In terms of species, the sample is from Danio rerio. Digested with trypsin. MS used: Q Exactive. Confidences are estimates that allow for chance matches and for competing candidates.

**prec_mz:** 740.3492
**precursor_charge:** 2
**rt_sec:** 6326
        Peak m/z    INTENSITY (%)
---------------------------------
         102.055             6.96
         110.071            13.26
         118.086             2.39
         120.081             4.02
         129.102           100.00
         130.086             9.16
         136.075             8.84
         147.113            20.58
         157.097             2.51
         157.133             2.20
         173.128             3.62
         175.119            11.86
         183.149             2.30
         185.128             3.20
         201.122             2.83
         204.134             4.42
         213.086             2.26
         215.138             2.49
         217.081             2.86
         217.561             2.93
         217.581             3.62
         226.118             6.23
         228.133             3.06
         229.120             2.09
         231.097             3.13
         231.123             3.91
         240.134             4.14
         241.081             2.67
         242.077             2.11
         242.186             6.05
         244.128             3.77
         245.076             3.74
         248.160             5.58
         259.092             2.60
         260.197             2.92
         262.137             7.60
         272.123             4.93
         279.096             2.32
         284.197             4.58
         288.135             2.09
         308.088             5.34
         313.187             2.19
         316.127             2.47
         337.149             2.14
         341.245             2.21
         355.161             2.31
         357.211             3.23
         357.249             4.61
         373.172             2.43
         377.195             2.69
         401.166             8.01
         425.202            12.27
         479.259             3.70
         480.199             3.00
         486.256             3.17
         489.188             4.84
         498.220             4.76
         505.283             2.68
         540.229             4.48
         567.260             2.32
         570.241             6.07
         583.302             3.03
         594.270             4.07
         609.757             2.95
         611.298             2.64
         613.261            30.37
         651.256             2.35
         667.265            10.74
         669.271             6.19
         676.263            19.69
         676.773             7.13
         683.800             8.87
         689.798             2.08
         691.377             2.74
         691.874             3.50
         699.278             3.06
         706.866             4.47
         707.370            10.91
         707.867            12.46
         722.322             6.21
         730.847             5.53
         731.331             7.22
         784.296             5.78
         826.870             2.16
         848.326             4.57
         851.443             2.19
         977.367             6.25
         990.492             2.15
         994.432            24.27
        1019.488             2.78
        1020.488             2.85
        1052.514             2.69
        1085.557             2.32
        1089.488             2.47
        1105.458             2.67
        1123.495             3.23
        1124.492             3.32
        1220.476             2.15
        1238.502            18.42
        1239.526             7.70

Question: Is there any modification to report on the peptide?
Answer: Negative.

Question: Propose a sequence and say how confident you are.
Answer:
* IKDEPIDEDYDK, probability 99%

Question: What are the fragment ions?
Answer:
102.055,Imm-E
129.102,y1-H2O
130.086,y1-NH3
136.075,Imm-Y
147.113,y1
242.186,b2
244.128,y2-H2O
262.137,y2
355.161,int KDE-H2O
357.211,b3
373.172,int KDE
425.202,y3
486.256,b4
540.229,y4
570.241,int PIDED
583.302,b5
651.256,y5-H2O
669.271,y5
683.800,y11(2+)
731.331,parent-H2O(2+)
784.296,y6
994.432,y8
1105.458,y9-H2O
1238.502,y10

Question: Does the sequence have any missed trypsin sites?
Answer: 1 skipped, after K2.